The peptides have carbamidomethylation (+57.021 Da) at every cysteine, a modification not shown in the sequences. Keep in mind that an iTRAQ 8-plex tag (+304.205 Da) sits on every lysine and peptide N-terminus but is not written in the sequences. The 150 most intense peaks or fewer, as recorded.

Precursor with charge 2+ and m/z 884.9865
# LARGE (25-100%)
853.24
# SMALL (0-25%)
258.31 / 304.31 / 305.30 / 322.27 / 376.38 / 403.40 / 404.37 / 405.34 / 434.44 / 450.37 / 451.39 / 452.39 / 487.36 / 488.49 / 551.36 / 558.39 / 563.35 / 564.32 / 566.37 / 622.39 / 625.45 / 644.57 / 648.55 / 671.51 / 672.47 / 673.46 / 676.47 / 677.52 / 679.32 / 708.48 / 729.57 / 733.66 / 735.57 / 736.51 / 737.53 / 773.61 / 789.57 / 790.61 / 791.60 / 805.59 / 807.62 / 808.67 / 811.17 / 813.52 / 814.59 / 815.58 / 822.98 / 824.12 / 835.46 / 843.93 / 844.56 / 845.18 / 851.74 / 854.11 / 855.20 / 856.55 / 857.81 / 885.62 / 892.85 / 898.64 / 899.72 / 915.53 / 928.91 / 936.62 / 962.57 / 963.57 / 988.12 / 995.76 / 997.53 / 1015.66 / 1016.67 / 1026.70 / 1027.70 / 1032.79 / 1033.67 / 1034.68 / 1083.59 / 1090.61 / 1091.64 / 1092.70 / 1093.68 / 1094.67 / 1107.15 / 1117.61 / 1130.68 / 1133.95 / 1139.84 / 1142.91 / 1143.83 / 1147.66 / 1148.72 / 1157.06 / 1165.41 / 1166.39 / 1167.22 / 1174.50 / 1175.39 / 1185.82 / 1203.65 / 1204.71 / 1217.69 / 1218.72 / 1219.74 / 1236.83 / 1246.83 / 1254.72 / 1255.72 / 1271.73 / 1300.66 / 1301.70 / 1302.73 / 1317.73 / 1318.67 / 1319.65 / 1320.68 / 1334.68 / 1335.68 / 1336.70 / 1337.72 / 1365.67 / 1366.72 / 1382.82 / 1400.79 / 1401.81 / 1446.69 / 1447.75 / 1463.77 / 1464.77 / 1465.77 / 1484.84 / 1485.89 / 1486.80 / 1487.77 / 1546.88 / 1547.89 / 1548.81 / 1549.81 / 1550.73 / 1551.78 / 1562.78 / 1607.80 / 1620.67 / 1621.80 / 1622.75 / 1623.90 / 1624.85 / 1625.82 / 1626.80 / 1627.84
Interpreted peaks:
  451.39 y1
  566.37 y2
  807.62 y4
  1033.67 y6
  1147.66 y7
  1218.72 y8
  1365.67 y9
  404.37 b1
  551.36 b2
  622.39 b3
  736.51 b4
  962.57 b6
  1090.61 b7
  1203.65 b8
  1318.67 b9
  790.61 y4-NH3
  1015.66 y6-H2O
  1301.70 b9-NH3
  376.38 a1
  405.34 b1 isotope
  452.39 y1 isotope
  737.53 b4 isotope
  791.60 y4-NH3 isotope
  808.67 y4 isotope
  963.57 b6 isotope
  1016.67 y6-H2O isotope
  1034.68 y6 isotope
  1091.64 b7 isotope
  1148.72 y7 isotope
  1204.71 b8 isotope
  1219.74 y8 isotope
  1302.73 b9-NH3 isotope
  1319.65 b9 isotope
  1366.72 y9 isotope
Rank 1: VM[Oxidation]ANPEQIDK
Posterior probability: 0.99
Modified residues: oxidation on M2
Chemical formula: C62[13C]14H129N19[15N]2O24S
Intensity explained: 34%
Bonds covered: 8 of 9
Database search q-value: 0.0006
Measured neutral mass: 1767.958 Da

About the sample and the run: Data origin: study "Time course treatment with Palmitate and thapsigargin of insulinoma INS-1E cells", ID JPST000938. Sample: Rattus rattus. Conditions of this sample: material: INS-1E insulinoma cells; strain: INS-1E. The digestion used trypsin. Tandem mass spectra were obtained on LTQ Orbitrap Velos by means of CID fragmentation. Fragment masses are of low resolution, good to about 0.5 m/z.